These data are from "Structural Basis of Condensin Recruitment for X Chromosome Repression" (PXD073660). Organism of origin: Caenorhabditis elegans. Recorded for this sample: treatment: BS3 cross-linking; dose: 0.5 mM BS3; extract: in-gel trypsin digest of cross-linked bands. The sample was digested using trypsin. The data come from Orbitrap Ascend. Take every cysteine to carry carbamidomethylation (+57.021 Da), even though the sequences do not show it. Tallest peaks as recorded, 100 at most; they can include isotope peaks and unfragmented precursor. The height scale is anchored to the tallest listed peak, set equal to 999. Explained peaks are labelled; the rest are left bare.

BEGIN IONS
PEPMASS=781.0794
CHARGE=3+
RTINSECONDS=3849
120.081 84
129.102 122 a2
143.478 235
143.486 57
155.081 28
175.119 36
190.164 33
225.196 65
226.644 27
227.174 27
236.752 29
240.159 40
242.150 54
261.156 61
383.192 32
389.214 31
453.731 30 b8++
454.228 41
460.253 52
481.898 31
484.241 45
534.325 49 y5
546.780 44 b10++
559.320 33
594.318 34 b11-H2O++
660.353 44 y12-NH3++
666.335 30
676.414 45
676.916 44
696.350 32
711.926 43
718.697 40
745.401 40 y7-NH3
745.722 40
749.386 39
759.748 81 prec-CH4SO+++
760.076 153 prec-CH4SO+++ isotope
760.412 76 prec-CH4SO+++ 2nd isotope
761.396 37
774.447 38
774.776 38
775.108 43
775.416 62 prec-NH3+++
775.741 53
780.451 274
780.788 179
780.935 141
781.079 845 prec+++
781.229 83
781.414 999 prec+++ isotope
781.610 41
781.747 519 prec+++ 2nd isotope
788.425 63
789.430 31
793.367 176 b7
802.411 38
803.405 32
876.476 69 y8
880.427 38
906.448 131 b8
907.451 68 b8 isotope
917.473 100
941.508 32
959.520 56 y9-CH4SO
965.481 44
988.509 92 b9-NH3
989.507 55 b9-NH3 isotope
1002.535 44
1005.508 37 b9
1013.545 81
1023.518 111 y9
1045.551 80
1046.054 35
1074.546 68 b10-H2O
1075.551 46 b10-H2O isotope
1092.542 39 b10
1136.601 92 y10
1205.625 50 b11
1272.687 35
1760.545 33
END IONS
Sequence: GVRDYAMIVSLLM[+15.9949]NEVTSAKK
Confidence in the match: 0.90
Theoretical neutral mass: 2340.2181 Da
Precursor mass error: -0.8 ppm
Share of listed intensity explained: 59%
Bond coverage: 8 of 20
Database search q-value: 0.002
Source protein: Chromosome condensation protein dpy-27 (dpy-27, P48996)
Location: 1143-1163
Taxon: Caenorhabditis elegans
Observed mass: 2340.216 Da